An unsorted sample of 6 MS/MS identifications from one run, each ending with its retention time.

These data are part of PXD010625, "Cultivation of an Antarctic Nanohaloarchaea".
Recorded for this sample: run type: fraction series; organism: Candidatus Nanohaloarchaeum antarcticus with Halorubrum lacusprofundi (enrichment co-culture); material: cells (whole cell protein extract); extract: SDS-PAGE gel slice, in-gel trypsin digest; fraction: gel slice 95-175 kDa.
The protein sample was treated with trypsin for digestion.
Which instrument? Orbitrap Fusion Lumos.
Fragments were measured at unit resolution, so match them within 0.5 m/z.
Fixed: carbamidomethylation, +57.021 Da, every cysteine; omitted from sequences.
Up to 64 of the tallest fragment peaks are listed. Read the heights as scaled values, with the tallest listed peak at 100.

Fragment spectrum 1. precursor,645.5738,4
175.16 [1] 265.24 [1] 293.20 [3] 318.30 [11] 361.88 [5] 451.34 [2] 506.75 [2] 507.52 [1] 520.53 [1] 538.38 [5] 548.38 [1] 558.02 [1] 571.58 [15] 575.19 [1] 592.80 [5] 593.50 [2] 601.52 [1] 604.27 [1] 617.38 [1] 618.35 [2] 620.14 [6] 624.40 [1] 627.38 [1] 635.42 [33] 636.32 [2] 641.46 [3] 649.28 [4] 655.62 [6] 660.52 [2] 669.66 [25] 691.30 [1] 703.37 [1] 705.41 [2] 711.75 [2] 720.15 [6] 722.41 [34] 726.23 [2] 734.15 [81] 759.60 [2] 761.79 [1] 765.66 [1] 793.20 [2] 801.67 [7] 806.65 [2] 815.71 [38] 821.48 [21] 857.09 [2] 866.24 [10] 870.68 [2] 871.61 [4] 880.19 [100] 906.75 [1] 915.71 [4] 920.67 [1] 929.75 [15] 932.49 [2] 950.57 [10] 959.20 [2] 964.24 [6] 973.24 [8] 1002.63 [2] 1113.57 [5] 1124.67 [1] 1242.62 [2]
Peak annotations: 318.30 y5++; 361.88 y6++; 538.38 y4; 571.58 b9++; 618.35 y5-NH3; 635.42 y5; 636.32 y5 M+1; 641.46 precursor-H2O++++; 669.66 b11++; 705.41 y6-NH3; 720.15 y12++; 722.41 y6; 734.15 b12++; 815.71 b13++; 821.48 y7; 880.19 b14++; 929.75 b15++; 932.49 y8-H2O; 950.57 y8; 964.24 b16-H2O++; 973.24 b16++; 1113.57 y9; 1242.62 y10
Call: RQEVLRTEEPVEYEVSPSFER (0.99)
RT (min): 29.7

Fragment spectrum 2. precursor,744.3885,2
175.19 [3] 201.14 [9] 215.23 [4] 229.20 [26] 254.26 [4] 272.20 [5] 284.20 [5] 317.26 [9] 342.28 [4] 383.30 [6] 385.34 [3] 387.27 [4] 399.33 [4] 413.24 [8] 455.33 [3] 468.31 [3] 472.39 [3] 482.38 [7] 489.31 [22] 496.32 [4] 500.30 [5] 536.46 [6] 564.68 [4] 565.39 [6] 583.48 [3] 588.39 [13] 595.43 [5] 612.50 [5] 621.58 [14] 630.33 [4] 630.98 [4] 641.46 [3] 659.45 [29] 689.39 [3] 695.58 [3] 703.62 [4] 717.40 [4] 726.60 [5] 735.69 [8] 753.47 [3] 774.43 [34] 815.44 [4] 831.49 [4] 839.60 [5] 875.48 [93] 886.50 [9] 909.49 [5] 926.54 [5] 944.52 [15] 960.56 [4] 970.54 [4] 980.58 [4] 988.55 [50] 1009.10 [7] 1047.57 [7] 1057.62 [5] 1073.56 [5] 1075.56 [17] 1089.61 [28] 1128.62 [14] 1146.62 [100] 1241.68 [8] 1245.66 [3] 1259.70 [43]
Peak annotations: 175.19 y1; 201.14 a2; 229.20 b2; 317.26 y3; 342.28 b3; 399.33 b4; 482.38 b5-H2O; 489.31 y5; 500.30 b5; 588.39 y6; 595.43 b6-H2O; 621.58 y13-H2O++; 641.46 y7-H2O; 659.45 y7; 774.43 y8; 875.48 y9; 970.54 y10-H2O; 988.55 y10; 1089.61 y11; 1128.62 y12-H2O; 1146.62 y12; 1241.68 y13-H2O; 1259.70 y13
Call: VEIGTLTDAVGDAAR (0.99)
RT (min): 33.0

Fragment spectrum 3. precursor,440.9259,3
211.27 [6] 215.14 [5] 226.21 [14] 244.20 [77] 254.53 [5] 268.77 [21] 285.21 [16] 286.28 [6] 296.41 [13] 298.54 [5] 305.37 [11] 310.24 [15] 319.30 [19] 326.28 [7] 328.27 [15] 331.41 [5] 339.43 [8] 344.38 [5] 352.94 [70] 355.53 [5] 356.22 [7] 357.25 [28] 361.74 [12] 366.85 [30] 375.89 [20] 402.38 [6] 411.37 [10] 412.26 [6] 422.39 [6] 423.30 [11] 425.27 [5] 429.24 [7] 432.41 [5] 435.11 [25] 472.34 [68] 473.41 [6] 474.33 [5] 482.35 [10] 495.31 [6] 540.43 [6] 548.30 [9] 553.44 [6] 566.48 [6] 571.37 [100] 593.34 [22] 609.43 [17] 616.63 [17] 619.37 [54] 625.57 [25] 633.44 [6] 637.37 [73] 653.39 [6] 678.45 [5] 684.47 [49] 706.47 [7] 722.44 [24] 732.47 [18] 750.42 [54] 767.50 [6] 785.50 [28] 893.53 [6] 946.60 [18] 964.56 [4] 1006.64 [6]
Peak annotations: 226.21 y2-H2O; 244.20 y2; 268.77 b6++; 285.21 b3; 310.24 b7-H2O++; 319.30 b7++; 357.25 y3; 366.85 b8-H2O++; 375.89 b8++; 425.27 b9++; 435.11 precursor-H2O+++; 472.34 y4; 473.41 y4 M+1; 553.44 y5-H2O; 571.37 y5; 616.63 y12-H2O++; 619.37 b7-H2O; 625.57 y12++; 637.37 b7; 684.47 y6; 732.47 b8-H2O; 750.42 b8; 767.50 y7-H2O; 785.50 y7; 964.56 b10
Call: AGRPGPTLVDLPK (0.99)
RT (min): 29.3

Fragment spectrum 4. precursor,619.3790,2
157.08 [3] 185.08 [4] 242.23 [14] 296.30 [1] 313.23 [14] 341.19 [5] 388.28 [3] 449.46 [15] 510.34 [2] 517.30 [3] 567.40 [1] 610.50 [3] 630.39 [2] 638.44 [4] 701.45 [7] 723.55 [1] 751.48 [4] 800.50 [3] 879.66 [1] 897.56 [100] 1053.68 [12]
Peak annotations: 157.08 a2; 185.08 b2; 242.23 b3 or y2-H2O; 313.23 a4 or y3-H2O; 341.19 b4; 388.28 y4; 449.46 y9++; 517.30 y5; 610.50 precursor-H2O++; 630.39 y6; 701.45 y7; 800.50 y8; 897.56 y9; 1053.68 y11
Call: ALGVPVALEGALK (0.99)
RT (min): 36.6

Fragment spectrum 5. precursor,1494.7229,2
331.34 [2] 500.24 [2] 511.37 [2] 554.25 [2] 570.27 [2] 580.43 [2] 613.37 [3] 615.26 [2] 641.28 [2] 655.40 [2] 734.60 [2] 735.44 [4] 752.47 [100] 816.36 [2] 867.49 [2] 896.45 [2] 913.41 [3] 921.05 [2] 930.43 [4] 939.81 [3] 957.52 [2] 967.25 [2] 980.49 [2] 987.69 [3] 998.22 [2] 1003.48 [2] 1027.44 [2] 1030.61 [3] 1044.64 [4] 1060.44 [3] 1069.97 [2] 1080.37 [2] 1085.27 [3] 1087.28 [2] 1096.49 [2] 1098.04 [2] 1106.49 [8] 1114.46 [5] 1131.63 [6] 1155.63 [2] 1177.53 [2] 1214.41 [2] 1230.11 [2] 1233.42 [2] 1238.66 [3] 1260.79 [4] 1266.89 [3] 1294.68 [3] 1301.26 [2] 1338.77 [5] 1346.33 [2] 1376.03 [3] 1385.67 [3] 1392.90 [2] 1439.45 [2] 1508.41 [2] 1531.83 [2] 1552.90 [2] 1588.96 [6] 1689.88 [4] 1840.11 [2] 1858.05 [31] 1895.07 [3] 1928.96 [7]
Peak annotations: 331.34 y3; 613.37 b6; 655.40 y7; 735.44 y8-NH3; 752.47 y8; 867.49 y9; 896.45 b9-NH3; 913.41 b9; 1030.61 y10; 1060.44 b10; 1114.46 b11-NH3; 1260.79 y12; 1588.96 y16; 1689.88 y17; 1858.05 y19; 1928.96 y20
Call: INAENAANDFAPATGGTLETYDPPGGIGVR (0.99)
RT (min): 35.0

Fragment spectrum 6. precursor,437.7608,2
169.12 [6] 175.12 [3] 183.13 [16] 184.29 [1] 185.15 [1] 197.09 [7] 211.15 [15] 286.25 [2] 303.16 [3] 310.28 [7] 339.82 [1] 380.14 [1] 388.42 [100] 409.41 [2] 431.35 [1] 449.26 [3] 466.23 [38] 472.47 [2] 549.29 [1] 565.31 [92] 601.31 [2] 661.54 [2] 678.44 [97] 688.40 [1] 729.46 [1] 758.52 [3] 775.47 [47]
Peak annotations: 169.12 a2; 175.12 y1; 197.09 b2; 303.16 y2; 310.28 b3; 388.42 y6++; 449.26 y3-NH3; 466.23 y3; 565.31 y4; 678.44 y5; 758.52 y6-NH3; 775.47 y6
Call: VPLVYQR (0.99)
RT (min): 27.2